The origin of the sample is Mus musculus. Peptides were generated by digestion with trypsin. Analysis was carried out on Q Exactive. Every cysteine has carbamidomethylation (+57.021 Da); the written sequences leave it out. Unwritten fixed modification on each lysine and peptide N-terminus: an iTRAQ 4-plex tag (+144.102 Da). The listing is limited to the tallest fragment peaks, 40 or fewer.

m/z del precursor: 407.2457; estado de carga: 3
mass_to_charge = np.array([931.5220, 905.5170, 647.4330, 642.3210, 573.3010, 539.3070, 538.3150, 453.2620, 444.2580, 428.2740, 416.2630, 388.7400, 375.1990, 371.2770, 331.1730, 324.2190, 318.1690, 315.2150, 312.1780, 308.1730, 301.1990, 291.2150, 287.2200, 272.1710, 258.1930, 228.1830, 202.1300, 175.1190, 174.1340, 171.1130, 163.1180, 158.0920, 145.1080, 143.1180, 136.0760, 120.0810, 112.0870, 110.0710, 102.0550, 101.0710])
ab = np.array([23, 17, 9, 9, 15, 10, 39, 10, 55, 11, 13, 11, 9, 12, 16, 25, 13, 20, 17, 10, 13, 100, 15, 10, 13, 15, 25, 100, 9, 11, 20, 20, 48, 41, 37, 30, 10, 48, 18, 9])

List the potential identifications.
1) GIEESLKR (confidence 99%)

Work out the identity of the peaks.
  175.1190 y1+
  647.4330 y4+
  324.2190 y4++
  388.7400 y5++
  905.5170 y6+
  453.2620 y6++
  202.1300 b1+
  315.2150 b2+
  444.2580 b3+
  573.3010 b4+
  158.0920 y1-NH3+
  642.3210 b5-H2O+
  174.1340 a1+
  287.2200 a2+
  416.2630 a3+
  102.0550 immonium E
  112.0870 immonium R-NH3
  145.1080 cleaved tag

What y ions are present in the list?
y1, y4, y5 and y6.